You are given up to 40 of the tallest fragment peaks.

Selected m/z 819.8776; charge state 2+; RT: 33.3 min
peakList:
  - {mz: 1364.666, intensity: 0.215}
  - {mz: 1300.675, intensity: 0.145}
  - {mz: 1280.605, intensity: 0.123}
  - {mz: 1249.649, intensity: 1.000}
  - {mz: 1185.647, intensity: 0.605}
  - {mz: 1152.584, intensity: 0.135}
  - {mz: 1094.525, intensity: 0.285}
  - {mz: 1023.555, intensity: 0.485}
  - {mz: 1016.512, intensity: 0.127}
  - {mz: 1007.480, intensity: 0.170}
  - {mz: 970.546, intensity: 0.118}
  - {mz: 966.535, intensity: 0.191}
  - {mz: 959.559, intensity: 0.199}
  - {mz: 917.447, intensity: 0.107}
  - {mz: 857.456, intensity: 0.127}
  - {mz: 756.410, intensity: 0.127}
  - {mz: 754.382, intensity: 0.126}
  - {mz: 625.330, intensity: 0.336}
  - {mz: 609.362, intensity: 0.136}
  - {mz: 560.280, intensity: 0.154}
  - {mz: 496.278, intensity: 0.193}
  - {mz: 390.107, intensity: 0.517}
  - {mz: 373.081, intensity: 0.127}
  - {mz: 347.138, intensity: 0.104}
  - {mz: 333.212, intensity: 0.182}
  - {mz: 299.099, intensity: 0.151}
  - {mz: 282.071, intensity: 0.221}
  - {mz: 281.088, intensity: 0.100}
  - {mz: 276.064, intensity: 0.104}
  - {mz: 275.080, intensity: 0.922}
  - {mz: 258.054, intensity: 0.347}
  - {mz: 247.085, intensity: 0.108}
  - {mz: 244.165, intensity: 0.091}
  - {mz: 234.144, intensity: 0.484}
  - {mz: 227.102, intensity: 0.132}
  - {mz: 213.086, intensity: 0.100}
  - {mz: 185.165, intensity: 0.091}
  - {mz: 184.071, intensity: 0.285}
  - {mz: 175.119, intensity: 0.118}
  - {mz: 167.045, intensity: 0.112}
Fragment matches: 234.14 -> y2+ | 333.21 -> y3+ | 496.28 -> y4+ | 609.36 -> y5+ | 756.41 -> y6+ | 966.54 -> y8+ | 1023.56 -> y9+ | 1152.58 -> y10+ | 1249.65 -> y11+ | 625.33 -> y11++ | 1364.67 -> y12+ | 275.08 -> b2+ | 390.11 -> b3+ | 959.56 -> y9-CH4SO+ | 1185.65 -> y11-CH4SO+ | 1300.68 -> y12-CH4SO+ | 258.05 -> b2-NH3+ | 373.08 -> b3-NH3+ | 247.09 -> a2+ | 213.09 -> internal-DP | 227.10 -> internal-PE | 276.06 -> internal-C(cam)D
Peptide call: NC(cam)DPEGPLM(ox)LYVSK [99%]
PTMs: carbamidomethylation on C2 and oxidation on M9 | Molecular formula: C70H111N17O24S2 | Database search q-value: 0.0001 | Precursor neutral mass: 1637.741 Da

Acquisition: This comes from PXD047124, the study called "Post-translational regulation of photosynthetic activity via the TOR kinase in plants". Taxonomy: Nicotiana benthamiana. Protease for the digest: trypsin. The instrument was Q Exactive, and the fragmentation method was HCD.